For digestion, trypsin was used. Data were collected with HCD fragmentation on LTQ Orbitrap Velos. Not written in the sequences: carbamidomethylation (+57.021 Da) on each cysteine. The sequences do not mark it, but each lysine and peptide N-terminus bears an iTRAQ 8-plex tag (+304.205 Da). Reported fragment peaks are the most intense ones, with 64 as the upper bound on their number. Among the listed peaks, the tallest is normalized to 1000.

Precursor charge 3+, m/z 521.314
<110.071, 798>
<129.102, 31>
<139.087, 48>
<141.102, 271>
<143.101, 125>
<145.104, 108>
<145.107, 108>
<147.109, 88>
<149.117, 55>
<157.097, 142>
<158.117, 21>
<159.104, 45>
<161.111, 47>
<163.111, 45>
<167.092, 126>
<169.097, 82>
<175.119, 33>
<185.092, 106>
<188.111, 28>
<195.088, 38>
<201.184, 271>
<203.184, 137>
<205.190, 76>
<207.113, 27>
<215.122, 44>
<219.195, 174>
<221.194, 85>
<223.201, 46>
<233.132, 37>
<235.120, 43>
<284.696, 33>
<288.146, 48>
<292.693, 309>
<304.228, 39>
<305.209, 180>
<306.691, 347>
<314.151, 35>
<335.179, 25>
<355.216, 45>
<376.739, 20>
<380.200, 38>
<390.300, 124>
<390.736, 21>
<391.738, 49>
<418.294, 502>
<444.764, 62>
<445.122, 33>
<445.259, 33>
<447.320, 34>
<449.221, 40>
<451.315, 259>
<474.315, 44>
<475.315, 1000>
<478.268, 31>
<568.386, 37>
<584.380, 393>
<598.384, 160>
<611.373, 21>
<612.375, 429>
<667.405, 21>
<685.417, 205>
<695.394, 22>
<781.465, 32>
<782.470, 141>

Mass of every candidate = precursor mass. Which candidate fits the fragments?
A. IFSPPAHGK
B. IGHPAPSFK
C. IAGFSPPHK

B
b and y ions with a match: 2 for A, 11 for B and 5 for C.

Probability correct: 0.99
Peak identities: 110.071 Imm-H | 141.102 PA-CO internal | 157.097 PS-CO internal | 167.092 GH-CO internal | 169.097 PA internal | 185.092 PS internal | 195.088 GH internal | 235.120 HP internal | 305.209 tag ion | 306.691 b3++ | 355.216 b4++ | 390.300 a1 | 390.736 b5++ | 391.738 y4++ | 418.294 b1 | 447.320 a2 | 451.315 y1 | 475.315 b2 | 584.380 a3 | 598.384 y2 | 612.375 b3 | 667.405 y3-H2O | 685.417 y3 | 781.465 precursor++ | 782.470 y4